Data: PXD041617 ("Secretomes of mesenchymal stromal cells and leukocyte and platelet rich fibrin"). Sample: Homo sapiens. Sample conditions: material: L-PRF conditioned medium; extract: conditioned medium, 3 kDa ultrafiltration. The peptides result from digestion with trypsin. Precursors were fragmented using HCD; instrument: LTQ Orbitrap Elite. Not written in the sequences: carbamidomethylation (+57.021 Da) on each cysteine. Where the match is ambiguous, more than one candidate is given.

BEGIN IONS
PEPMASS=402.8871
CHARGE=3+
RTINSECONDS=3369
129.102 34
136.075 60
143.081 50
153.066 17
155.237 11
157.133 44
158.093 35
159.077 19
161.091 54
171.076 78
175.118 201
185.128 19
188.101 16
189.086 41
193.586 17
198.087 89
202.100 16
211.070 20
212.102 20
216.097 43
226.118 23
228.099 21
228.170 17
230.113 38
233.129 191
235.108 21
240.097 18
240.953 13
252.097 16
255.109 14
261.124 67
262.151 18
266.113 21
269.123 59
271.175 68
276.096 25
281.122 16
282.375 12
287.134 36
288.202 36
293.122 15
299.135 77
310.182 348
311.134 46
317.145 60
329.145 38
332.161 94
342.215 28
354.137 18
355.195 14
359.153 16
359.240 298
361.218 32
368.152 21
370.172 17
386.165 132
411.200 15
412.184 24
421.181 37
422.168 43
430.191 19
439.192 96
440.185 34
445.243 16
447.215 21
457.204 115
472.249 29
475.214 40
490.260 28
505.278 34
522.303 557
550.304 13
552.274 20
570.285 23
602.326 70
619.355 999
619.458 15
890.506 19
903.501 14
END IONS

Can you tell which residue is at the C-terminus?
It is arginine (R).

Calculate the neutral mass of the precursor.
1205.639 Da, the result of (m/z minus 1.00728) times 3.

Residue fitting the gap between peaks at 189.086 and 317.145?
For a gap of 128.059, the match is glutamine (Q), with residue mass 128.059.

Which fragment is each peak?
175.12: y1 +R
288.20: y2 +L
359.24: y3 +A
522.30: y4 +Y
619.36: y5 +P
310.18: y5^2
890.51: y8 +SAI
189.09: b2 +ST
317.15: b3 +Q
475.21: b5 +SA
158.09: y1-NH3
271.18: y2-NH3
342.22: y3-NH3
505.28: y4-NH3
602.33: y5-NH3
171.08: b2-H2O
299.14: b3-H2O
386.17: b4-H2O
457.20: b5-H2O
570.29: b6-H2O
161.09: a2
157.13: internal AI-CO
159.08: internal SA
185.13: internal AI
188.10: internal QS-CO
198.09: internal QS-H2O
212.10: internal TQ-H2O
216.10: internal QS
230.11: internal TQ
233.13: internal PY-CO
235.11: internal YA
261.12: internal PY
269.12: internal QSA-H2O
287.13: internal QSA
332.16: internal PYA
445.24: internal AIPY
136.08: Y immonium

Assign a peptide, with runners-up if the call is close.
STQSAIPYALR, 0.99